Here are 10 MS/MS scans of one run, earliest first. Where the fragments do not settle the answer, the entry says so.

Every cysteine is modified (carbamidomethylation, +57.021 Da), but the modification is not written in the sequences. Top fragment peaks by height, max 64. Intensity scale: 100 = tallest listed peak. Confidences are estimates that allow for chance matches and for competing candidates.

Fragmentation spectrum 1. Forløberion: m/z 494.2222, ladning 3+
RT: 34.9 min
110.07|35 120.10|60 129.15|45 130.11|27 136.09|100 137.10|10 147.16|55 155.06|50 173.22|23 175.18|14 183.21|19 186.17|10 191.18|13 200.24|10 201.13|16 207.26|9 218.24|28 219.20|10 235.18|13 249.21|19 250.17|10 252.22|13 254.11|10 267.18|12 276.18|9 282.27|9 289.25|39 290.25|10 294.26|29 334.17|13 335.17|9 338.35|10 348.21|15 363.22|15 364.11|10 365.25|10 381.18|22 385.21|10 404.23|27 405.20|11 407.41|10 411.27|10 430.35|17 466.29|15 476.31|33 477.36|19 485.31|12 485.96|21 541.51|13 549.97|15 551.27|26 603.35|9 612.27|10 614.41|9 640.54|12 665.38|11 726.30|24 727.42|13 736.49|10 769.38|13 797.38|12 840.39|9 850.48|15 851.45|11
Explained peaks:
m/z 147.16: y1
m/z 218.24: y2
m/z 289.25: y3
m/z 404.23: y4
m/z 551.27: y5
m/z 665.38: y6
m/z 736.49: y7
m/z 850.48: y8
m/z 640.54: y11++
m/z 201.13: b2
m/z 129.15: y1-H2O
m/z 612.27: b5-H2O
m/z 726.30: b6-H2O
m/z 797.38: b7-H2O
m/z 110.07: imm H
m/z 120.10: imm F
m/z 136.09: imm Y
m/z 727.42: b6-H2O iso1
Leading candidate: EAYEHNANFDAAK via the M+1 peak (firm, 99%)
Bond coverage: 9 of 12

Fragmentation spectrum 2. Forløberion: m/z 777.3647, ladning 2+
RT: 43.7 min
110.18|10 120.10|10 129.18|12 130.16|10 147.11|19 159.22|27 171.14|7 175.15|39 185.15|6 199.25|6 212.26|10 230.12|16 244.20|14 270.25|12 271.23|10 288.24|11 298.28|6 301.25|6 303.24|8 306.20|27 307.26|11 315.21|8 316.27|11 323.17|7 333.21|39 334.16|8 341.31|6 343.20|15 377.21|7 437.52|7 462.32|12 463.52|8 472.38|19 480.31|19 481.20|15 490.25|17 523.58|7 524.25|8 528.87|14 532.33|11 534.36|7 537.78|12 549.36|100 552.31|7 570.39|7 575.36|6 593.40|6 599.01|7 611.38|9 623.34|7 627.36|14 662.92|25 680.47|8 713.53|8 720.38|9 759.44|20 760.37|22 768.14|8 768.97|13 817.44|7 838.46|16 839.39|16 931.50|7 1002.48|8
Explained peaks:
m/z 147.11: y1
m/z 333.21: y2
m/z 480.31: y3
m/z 593.40: y4
m/z 680.47: y5
m/z 817.44: y6
m/z 931.50: y7
m/z 1002.48: y8
m/z 570.39: y9++
m/z 599.01: y10++
m/z 627.36: y11++
m/z 662.92: y12++
m/z 230.12: b2
m/z 301.25: b3
m/z 552.31: b6
m/z 623.34: b7
m/z 129.18: y1-H2O
m/z 315.21: y2-H2O
m/z 316.27: y2-NH3
m/z 462.32: y3-H2O
m/z 575.36: y4-H2O
m/z 212.26: b2-H2O
m/z 341.31: b4-NH3
m/z 534.36: b6-H2O
m/z 524.25: a6
m/z 720.38: b8-NH3 or y13++
m/z 110.18: imm H
m/z 120.10: imm F
m/z 159.22: imm W
Leading candidate: NN[Deamidated]AGGHANHSLFWK (tentative, 60%) / N[Deamidated]NAGGHANHSLFWK (speculative, 35%)
The peaks do not settle the modification site.

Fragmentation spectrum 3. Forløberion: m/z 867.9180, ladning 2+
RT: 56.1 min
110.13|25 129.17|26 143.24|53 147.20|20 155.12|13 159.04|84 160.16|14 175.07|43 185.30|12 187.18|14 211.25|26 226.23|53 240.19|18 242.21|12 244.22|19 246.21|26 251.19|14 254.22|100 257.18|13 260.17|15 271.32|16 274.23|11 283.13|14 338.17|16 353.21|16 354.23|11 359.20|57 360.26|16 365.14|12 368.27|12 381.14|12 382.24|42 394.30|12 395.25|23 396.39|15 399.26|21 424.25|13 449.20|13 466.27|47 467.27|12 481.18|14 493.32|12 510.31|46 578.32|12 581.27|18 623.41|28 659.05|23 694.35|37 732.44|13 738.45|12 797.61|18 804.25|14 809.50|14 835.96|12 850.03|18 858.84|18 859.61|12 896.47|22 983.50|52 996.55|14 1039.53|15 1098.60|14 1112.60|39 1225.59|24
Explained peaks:
m/z 175.07: y1
m/z 338.17: y2
m/z 466.27: y3
m/z 581.27: y4
m/z 694.35: y5
m/z 809.50: y6
m/z 896.47: y7
m/z 983.50: y8
m/z 1112.60: y9
m/z 1225.59: y10
m/z 254.22: b2
m/z 382.24: b3
m/z 510.31: b4
m/z 623.41: b5
m/z 365.14: b3-NH3
m/z 493.32: b4-NH3
m/z 226.23: a2
m/z 858.84: precursor-H2O++
m/z 467.27: y3 iso1
Leading candidate: [Delta:H(2)C(2)]-VQQQLESSDLDQYR (good, 90%)
Precursor error: -0.3 ppm | Bond coverage: 12 of 13

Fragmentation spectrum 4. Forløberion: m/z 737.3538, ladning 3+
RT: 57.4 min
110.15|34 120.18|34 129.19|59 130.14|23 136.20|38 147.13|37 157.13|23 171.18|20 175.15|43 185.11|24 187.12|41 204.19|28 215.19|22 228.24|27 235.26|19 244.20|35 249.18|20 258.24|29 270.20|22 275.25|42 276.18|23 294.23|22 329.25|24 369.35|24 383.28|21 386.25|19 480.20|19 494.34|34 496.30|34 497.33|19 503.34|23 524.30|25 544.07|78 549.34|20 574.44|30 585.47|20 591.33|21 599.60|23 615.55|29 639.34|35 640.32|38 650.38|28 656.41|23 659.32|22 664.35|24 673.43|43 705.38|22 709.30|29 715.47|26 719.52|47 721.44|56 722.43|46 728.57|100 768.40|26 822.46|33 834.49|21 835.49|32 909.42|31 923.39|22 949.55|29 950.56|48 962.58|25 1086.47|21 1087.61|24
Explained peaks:
m/z 175.15: y1
m/z 386.25: y3
m/z 549.34: y4
m/z 275.25: y4++
m/z 650.38: y5
m/z 721.44: y6
m/z 822.46: y7
m/z 909.42: y8
m/z 383.28: b3
m/z 640.32: b6
m/z 768.40: b7
m/z 1087.61: b10
m/z 544.07: b10++
m/z 157.13: y1-H2O
m/z 480.20: b4-H2O
m/z 120.18: imm F
m/z 136.20: imm Y
Leading candidate: PREDAAQFN[Deamidated]GTLSTATYPNR (good, 90%)
Precursor error: -0.2 ppm | Bond coverage: 11 of 19

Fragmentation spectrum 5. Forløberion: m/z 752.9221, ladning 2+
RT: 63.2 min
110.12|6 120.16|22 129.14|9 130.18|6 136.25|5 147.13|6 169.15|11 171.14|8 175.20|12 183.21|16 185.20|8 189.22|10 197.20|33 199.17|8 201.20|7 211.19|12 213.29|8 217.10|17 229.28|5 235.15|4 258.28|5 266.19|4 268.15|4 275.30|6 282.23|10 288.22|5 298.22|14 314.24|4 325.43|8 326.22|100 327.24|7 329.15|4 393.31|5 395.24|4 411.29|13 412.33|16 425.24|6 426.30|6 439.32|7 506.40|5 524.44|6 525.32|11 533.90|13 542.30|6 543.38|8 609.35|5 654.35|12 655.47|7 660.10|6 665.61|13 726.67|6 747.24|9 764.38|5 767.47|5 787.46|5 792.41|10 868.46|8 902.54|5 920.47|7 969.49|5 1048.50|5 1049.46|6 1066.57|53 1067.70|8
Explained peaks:
m/z 147.13: y1
m/z 275.30: y2
m/z 412.33: y3
m/z 525.32: y4
m/z 654.35: y5
m/z 767.47: y6
m/z 868.46: y7
m/z 969.49: y8
m/z 1066.57: y9
m/z 533.90: y9++
m/z 197.20: b2
m/z 326.22: b3
m/z 439.32: b4
m/z 129.14: y1-H2O
m/z 395.24: y3-NH3
m/z 169.15: a2
m/z 298.22: a3
m/z 411.29: a4
m/z 609.35: a6
m/z 110.12: imm H
m/z 655.47: y5 iso1
m/z 1067.70: y9 iso1
Leading candidate: [Delta:H(2)C(2)]-LGEIPTTIELHQK (good, 85%)
Precursor error: -0.0 ppm | Bond coverage: 11 of 12

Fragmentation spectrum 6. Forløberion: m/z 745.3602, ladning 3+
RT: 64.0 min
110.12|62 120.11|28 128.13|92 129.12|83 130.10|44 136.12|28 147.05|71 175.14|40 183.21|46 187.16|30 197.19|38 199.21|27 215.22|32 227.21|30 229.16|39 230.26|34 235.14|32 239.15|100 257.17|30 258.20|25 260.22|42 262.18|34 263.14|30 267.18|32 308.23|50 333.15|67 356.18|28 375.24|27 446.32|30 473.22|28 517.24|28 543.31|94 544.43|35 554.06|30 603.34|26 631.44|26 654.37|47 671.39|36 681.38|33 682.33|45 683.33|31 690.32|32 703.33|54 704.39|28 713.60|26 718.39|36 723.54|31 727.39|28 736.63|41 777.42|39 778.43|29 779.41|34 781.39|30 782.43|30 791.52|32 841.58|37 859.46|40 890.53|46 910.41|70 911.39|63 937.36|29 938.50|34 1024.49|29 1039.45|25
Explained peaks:
m/z 147.05: y1
m/z 260.22: y2
m/z 473.22: y4
m/z 690.32: y6
m/z 777.42: y7
m/z 937.36: y8
m/z 308.23: b3
m/z 782.43: b7
m/z 1024.49: b9
m/z 938.50: b17++
m/z 110.12: imm H
m/z 136.12: imm Y
Leading candidate: GIHPN[Deamidated]YVEITATCSCGNVIK (tentative, 50%) / GIHPNYVEITATCSCGNVIK via the M+1 peak (speculative, 20%)
A deamidated peptide is hard to tell from a heavier isotope of the unmodified one.

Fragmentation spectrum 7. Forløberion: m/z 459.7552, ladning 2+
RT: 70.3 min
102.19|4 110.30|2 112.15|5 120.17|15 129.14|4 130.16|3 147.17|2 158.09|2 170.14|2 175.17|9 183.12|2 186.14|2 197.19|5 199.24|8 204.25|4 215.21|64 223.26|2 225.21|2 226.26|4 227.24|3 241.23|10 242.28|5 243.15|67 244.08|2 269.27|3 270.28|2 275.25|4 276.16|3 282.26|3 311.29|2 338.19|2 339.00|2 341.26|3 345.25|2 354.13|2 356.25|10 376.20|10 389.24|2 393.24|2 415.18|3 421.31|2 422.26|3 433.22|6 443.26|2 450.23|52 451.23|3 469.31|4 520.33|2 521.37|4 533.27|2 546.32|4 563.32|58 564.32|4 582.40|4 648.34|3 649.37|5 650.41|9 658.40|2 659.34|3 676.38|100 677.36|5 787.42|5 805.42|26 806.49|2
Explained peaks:
m/z 175.17: y1
m/z 393.24: y2
m/z 450.23: y3
m/z 563.32: y4
m/z 676.38: y5
m/z 805.42: y6
m/z 243.15: b2
m/z 356.25: b3
m/z 469.31: b4
m/z 158.09: y1-NH3
m/z 376.20: y2-NH3
m/z 433.22: y3-NH3
m/z 546.32: y4-NH3
m/z 659.34: y5-NH3
m/z 787.42: y6-H2O
m/z 338.19: b3-H2O
m/z 215.21: a2
m/z 564.32: y4 iso1
m/z 677.36: y5 iso1
m/z 806.49: y6 iso1
Leading candidate: LELLGW[Dioxidation]R (good, 90%)
Precursor error: -1.3 ppm | Bond coverage: 6 of 6

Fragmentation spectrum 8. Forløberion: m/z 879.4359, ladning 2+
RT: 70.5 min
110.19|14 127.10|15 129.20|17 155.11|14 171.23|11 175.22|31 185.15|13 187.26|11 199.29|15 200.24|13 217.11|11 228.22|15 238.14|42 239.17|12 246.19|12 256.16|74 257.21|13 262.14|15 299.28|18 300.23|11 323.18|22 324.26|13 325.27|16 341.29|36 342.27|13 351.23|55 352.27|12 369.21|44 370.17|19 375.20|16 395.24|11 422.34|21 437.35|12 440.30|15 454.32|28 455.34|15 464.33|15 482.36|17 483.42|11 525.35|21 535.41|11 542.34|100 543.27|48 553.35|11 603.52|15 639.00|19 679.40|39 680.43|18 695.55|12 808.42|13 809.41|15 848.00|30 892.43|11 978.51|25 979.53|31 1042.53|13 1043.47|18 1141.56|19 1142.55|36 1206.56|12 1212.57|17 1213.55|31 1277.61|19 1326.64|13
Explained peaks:
m/z 175.22: y1
m/z 246.19: y2
m/z 542.34: y6
m/z 679.40: y7
m/z 808.42: y8
m/z 1042.53: y10
m/z 603.52: y11++
m/z 639.00: y12++
m/z 695.55: y13++
m/z 155.11: b2
m/z 256.16: b3
m/z 369.21: b4
m/z 482.36: b5
m/z 553.35: b6
m/z 299.28: y3-H2O
m/z 238.14: b3-H2O
m/z 351.23: b4-H2O
m/z 464.33: b5-H2O
m/z 535.41: b6-H2O
m/z 127.10: a2
m/z 341.29: a4
m/z 454.32: a5
m/z 525.35: a6
m/z 228.22: a3 or y2-H2O
m/z 110.19: imm H
m/z 352.27: b4-H2O iso1
m/z 543.27: y6 iso1
m/z 680.43: y7 iso1
Leading candidate: GPTLIAYSM[Oxidation]EHPGAAAR (firm, 99%)
Precursor error: +0.3 ppm | Bond coverage: 11 of 16 | Specificity: one end was not made by the enzyme

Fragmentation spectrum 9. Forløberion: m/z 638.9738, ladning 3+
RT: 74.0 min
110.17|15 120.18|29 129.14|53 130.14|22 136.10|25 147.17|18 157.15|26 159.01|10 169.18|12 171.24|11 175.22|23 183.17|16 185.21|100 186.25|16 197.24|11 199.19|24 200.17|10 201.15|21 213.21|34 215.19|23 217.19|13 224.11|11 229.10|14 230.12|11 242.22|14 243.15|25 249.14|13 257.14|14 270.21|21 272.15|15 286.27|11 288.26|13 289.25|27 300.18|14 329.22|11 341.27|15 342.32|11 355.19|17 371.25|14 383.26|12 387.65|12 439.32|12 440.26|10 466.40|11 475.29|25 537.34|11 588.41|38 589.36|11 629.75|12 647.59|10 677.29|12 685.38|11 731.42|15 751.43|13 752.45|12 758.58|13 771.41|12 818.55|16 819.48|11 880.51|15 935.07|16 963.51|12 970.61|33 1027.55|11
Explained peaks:
m/z 175.22: y1
m/z 289.25: y2
m/z 475.29: y4
m/z 588.41: y5
m/z 751.43: y6
m/z 880.51: y7
m/z 1027.55: y8
m/z 257.14: b2
m/z 129.14: b2++
m/z 677.29: b6
m/z 157.15: y1-H2O
m/z 341.27: b3-NH3
m/z 439.32: b4-H2O
m/z 136.10: imm Y
m/z 589.36: y5 iso1
Leading candidate: QQTVYGPLM[Oxidation]EYIADNR via the M+1 peak (firm, 99%)
Bond coverage: 9 of 15

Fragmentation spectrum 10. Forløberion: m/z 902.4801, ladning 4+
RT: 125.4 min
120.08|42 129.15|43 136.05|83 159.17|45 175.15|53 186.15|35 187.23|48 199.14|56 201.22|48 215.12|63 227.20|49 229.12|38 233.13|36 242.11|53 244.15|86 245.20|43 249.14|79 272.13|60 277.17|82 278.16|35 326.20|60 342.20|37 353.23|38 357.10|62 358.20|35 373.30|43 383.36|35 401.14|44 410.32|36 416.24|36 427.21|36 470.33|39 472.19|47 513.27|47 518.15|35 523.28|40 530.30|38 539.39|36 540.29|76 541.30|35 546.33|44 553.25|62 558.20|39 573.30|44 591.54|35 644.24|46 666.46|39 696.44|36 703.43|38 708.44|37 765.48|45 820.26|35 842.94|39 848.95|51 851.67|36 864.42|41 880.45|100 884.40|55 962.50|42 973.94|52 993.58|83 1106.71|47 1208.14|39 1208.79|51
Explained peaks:
m/z 175.15: y1
m/z 416.24: y3
m/z 553.25: y4
m/z 666.46: y5
m/z 765.48: y6
m/z 880.45: y7
m/z 993.58: y8
m/z 1106.71: y9
m/z 1208.14: y21++
m/z 558.20: b6
m/z 120.08: imm F
m/z 136.05: imm Y
Leading candidate: GTGQTLYILDEPTTGLHFADIQQLLDVLHQLR via the M+1 peak (good, 90%)
Bond coverage: 10 of 31

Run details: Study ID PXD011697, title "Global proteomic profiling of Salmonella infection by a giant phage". The analysed material came from Salmonella phage SPN3US. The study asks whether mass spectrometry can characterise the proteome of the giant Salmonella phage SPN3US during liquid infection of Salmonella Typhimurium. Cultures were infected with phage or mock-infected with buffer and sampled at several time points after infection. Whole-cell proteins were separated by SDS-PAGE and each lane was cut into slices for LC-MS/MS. The sample: material: cells; medium: M9CA medium with glucose. Digestion of the proteins employed trypsin. The data come from Orbitrap Fusion Lumos. Fragment masses are of low resolution, good to about 0.5 m/z.